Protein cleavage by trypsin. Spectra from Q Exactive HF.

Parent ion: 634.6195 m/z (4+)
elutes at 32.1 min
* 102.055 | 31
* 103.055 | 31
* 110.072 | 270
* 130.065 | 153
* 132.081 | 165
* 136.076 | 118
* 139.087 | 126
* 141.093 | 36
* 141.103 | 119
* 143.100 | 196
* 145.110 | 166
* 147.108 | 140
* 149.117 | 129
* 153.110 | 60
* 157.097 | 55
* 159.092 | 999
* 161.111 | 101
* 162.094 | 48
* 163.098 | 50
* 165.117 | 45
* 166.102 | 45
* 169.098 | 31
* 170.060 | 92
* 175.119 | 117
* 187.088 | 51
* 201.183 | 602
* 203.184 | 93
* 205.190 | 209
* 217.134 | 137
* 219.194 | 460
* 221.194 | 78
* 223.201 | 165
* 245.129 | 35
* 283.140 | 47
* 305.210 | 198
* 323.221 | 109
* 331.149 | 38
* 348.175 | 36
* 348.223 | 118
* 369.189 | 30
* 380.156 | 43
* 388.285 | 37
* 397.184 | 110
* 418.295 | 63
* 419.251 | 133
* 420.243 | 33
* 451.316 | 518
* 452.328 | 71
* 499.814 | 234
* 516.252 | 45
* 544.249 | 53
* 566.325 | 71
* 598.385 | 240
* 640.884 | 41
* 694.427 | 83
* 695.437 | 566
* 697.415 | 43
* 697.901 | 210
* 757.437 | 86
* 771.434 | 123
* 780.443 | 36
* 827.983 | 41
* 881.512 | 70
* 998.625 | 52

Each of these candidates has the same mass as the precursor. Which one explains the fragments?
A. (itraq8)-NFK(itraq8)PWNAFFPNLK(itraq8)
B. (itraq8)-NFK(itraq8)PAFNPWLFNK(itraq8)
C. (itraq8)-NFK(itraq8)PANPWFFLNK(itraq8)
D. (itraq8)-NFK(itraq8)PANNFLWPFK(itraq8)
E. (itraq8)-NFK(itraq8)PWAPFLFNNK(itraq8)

D: (itraq8)-NFK(itraq8)PANNFLWPFK(itraq8). Compare the matched b and y ions: 5 for A, 5 for B, 6 for C, 13 for D and 5 for E.

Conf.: very strong
What each peak is: 159.092 is imm(W), 283.140 is internal-PAN, 305.210 is tag ion, 348.223 is y3++, 397.184 is internal-PANN, 419.251 is b1, 451.316 is y1, 499.814 is b3++, 544.249 is internal-PANNF, 566.325 is b2, 598.385 is y2, 640.884 is b6++, 695.437 is y3, 697.901 is b7++, 771.434 is b8++, 827.983 is b9++, 881.512 is y4, 998.625 is b3